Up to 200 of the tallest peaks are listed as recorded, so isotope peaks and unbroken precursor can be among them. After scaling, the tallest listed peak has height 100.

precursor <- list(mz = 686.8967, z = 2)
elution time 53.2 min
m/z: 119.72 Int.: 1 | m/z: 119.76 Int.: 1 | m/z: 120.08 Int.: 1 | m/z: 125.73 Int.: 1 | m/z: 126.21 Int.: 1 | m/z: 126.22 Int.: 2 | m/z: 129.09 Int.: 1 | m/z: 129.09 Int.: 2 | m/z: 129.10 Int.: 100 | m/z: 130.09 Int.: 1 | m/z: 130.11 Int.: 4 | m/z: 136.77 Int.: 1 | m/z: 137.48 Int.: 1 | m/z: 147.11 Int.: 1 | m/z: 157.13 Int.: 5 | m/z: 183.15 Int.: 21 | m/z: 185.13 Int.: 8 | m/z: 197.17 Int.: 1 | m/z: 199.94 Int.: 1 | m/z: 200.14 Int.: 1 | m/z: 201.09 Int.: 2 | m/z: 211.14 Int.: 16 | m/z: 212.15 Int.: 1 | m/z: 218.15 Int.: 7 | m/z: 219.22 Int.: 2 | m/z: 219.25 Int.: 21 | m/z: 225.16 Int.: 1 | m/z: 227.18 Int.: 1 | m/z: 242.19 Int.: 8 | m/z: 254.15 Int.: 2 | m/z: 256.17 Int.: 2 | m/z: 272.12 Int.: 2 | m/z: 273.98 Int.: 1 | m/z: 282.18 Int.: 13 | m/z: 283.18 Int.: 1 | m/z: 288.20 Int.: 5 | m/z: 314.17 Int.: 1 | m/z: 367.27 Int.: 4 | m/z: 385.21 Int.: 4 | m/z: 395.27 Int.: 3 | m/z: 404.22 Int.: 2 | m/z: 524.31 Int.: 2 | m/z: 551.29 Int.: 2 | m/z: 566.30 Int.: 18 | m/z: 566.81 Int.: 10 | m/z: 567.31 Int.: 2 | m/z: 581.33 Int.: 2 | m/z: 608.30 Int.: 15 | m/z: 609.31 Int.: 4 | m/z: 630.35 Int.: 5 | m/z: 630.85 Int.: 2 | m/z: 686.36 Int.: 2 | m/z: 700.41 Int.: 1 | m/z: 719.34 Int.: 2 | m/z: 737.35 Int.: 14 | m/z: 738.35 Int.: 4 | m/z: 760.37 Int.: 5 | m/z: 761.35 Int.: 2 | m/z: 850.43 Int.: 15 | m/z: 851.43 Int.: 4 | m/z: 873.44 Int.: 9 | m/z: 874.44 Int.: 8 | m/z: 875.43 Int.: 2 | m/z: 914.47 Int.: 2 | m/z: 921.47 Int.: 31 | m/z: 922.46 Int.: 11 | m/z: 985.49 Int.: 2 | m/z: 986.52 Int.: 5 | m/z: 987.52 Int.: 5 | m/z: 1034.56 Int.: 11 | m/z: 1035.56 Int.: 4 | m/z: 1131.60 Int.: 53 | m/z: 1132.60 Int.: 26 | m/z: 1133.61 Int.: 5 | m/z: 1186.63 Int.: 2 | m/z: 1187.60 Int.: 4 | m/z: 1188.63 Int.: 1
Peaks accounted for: 120.08 immonium F, 129.10 y1-H2O, 130.09 y1-NH3, 130.11 y1-H2O isotope, 147.11 y1, 157.13 LA-CO internal, 183.15 PL-CO internal, 185.13 LA internal, 200.14 y2-H2O, 201.09 EA internal, 211.14 PL internal, 212.15 PL internal isotope, 218.15 y2, 225.16 b2-NH3, 242.19 b2, 282.18 PLA internal, 283.18 PLA internal isotope, 314.17 AIE internal, 395.27 PLAI internal, 404.22 y4, 524.31 PLAIE internal, 551.29 y5, 566.30 y11++, 566.81 y11++ isotope, 567.31 y11++ 2nd isotope, 581.33 PLAIEG internal, 608.30 y6, 609.31 y6 isotope, 630.35 y12++, 630.85 y12++ isotope, 719.34 y7-H2O, 737.35 y7, 738.35 y7 isotope, 850.43 y8, 851.43 y8 isotope, 921.47 y9, 922.46 y9 isotope, 1034.56 y10, 1035.56 y10 isotope, 1131.60 y11, 1132.60 y11 isotope, 1133.61 y11 2nd isotope
Sequences that fit:
- IKPLAIEGFGEAK (near certain, 99%)
Modified residues: none
Theoretical neutral mass: 1371.7762 Da
Error: +1.9 ppm
Explained intensity: 81%
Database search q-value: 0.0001
Precursor neutral mass: 1371.779 Da
Order not shown by the fragments: G10-E11

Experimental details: Source species: Drosophila melanogaster. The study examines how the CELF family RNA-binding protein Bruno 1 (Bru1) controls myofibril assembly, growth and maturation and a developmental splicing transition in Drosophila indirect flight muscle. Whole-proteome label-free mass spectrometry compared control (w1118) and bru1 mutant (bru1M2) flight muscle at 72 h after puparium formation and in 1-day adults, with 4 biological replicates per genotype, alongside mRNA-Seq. Protease: trypsin. Setup: Q Exactive HF, HCD.